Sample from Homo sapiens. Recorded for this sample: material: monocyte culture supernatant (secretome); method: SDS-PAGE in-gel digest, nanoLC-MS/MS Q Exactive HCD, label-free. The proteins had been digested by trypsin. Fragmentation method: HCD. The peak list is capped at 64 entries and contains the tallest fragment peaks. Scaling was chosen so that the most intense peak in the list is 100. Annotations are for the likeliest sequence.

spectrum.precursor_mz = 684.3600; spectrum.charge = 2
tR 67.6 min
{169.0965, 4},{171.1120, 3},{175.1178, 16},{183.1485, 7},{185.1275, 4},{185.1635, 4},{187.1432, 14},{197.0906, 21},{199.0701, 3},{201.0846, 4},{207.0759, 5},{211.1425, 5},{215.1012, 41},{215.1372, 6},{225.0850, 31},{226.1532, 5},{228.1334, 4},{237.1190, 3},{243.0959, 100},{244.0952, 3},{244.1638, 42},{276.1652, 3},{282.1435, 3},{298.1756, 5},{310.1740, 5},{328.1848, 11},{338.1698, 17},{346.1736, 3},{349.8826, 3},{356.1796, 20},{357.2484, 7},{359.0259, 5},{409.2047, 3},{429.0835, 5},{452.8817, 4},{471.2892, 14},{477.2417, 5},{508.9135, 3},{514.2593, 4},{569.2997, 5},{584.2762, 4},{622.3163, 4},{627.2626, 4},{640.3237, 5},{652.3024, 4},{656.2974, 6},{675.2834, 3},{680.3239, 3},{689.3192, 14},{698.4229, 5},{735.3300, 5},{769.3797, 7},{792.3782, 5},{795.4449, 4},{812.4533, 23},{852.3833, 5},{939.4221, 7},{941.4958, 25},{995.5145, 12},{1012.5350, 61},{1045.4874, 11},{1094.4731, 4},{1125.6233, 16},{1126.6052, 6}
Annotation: 244.16 y2 | 357.25 y3 | 471.29 y4 | 698.42 y6 | 812.45 y7 | 941.50 y8 | 1012.54 y9 | 1125.62 y10 | 243.10 b2 | 356.18 b3 | 226.15 y2-H2O | 995.51 y9-NH3 | 225.09 b2-H2O | 338.17 b3-H2O | 409.20 b4-H2O | 215.10 a2 | 328.18 a3 | 183.15 LP-CO internal | 185.13 AL internal | 201.08 AE internal | 211.14 LP internal | 228.13 NL internal
Best hit: [Acetyl]-EALAENNLNLPK
Match probability: 99%
Mods: acetylation on the N-terminus
Molecular formula: C59H98N16O21
Theoretical neutral mass: 1366.7092 Da
Error: -2.8 ppm
Matched intensity: 66%
Taxon: Homo sapiens
Residues whose order the peaks leave open: E1-A2, N7-L8, P11-K12